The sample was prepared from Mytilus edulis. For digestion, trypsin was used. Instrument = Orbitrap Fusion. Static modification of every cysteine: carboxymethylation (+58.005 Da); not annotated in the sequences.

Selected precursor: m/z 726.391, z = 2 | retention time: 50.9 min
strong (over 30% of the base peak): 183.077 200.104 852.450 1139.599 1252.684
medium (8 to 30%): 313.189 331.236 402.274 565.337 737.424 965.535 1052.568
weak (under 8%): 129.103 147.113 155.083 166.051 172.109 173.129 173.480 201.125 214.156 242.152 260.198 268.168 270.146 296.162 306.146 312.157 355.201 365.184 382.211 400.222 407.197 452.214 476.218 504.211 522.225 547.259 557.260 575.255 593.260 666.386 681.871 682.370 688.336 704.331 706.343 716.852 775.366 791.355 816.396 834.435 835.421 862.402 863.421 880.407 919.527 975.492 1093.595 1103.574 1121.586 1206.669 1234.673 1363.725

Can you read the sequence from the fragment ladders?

The precursor sits at m/z 726.391 with charge 2+, so the neutral mass is 1450.767 Da.

y ions read from the C-terminal end; the starting point is water plus a proton (19.018):
y1 147.113: +128.095 = K
y2 260.198: +113.085 = L/I
y3 331.236: +71.038 = A
y4 402.274: +71.038 = A
y5 565.337: +163.063 = Y
y6 666.386: +101.049 = T
y7 737.424: +71.038 = A
y8 852.450: +115.026 = maybe D
y9 965.535: +113.085 = L/I
y10 1052.568: +87.033 = S
y11 1139.599: +87.031 = S
y12 1252.684: +113.085 = L/I
From the last y ion to the whole peptide (MH+): 199.09 = tentatively A + Q, order unknown

b series (read from the N-terminus; start 1.007, a proton):
b2 200.104: +199.097 = tentatively A + Q, order unknown
b3 313.189: +113.085 = L/I
b4 400.222: +87.033 = S

From these steps alone: (199.097 Da)LSSL(115.026 Da)ATYAALK. L stands for leucine or isoleucine, which have the same mass.

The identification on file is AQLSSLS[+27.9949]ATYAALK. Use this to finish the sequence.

- AQ: calculated 199.096, observed 199.097
- S[+27.9949]: calculated 115.027, observed 115.026
The peptide's calculated mass is 1450.767 Da.

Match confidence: 0.90
Labelled peaks:
y1-H2O	129.103
y1	147.113
a2	172.109
int LS-CO	173.129
b2-NH3	183.077
b2	200.104
int LS	201.125
int QL-CO	214.156
int QL	242.152
y2	260.198
b3-NH3	296.162
int YAA	306.146
b3	313.189
y3	331.236
b4-H2O	382.211
b4	400.222
y4	402.274
int ATYA	407.197
y5	565.337
y6	666.386
y13-H2O++	681.871
y13-H2O++ isotope	682.370
y7	737.424
y8-H2O	834.435
y8-NH3	835.421
y8	852.450
y9	965.535
y10	1052.568
y11-H2O	1121.586
y11	1139.599
y12-H2O	1234.673
y12	1252.684
y13-NH3	1363.725